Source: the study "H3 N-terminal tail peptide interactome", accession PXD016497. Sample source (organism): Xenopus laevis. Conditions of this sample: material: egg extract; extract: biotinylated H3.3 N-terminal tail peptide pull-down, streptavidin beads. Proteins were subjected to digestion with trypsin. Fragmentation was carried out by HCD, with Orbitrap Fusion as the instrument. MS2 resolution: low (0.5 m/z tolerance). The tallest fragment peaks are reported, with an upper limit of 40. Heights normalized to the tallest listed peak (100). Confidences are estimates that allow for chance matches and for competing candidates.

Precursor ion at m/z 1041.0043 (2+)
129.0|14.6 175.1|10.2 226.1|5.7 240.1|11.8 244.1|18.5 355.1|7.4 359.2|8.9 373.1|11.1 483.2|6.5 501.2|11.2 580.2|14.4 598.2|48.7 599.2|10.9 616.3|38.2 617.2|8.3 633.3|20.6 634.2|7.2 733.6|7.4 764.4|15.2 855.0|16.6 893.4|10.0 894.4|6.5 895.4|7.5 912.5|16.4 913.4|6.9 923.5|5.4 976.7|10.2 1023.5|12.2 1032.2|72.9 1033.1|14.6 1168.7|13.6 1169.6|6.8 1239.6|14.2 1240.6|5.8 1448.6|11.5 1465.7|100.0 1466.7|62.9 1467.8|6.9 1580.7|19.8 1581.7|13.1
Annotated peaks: 175.1 [y1], 240.1 [b2-H2O], 355.1 [b3-H2O], 373.1 [b3 or y3], 483.2 [b4-H2O], 501.2 [b4], 598.2 [b5-H2O], 616.3 [b5], 617.2 [b5 13C], 633.3 [y5], 634.2 [y5 13C], 733.6 [y12++], 764.4 [y6], 855.0 [y14++ or b14++], 893.4 [y7], 894.4 [y7 13C], 895.4 [b8-H2O], 912.5 [y15++], 913.4 [b8], 976.7 [y16++], 1023.5 [b9-H2O or y8-NH3], 1032.2 [precursor-H2O++], 1168.7 [y9], 1169.6 [y9 13C], 1239.6 [y10], 1240.6 [y10 13C], 1448.6 [b12], 1465.7 [y12], 1466.7 [y12 13C], 1580.7 [y13], 1581.7 [y13 13C]
Possible sequences:
1. EKDKDPEAQFEMPYVVR - 0.99
Modified residues: none
Error: +0.2 ppm
Backbone bonds with an ion: 10 of 16
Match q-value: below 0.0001
Neutral mass: 2079.994 Da
Residues the ladder does not order: D3-K4, P6-E7, Q9-F10, P13-V16